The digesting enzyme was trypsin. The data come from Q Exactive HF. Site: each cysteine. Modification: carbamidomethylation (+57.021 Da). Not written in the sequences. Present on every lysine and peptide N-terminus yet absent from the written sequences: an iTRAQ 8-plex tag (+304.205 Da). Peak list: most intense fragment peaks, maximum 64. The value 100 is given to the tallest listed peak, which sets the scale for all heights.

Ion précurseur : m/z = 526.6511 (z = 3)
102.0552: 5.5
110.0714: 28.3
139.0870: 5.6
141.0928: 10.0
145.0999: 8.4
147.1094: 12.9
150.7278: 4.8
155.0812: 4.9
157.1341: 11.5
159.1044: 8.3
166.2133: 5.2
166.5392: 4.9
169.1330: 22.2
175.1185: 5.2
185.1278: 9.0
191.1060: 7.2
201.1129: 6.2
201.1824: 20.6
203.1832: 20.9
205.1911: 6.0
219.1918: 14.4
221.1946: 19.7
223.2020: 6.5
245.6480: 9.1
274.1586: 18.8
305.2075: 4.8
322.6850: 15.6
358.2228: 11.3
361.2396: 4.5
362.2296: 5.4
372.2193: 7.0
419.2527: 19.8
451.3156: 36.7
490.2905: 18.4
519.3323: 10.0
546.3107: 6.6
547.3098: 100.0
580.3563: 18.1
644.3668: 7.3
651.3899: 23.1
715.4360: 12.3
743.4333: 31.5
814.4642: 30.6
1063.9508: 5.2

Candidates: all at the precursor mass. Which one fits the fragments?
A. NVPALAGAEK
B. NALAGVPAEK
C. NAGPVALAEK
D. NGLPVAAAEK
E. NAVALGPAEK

(C)

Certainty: 99%
Peak annotations:
b3	547.3098
y1	451.3156
b5	743.4333
b6	814.4642
y3	651.3899
b1	419.2527
b2	490.2905
y2	580.3563
a5	715.4360
internal AL-CO	157.1341
internal AL	185.1278
b4	644.3668
imm(E)	102.0552
internal GP	155.0812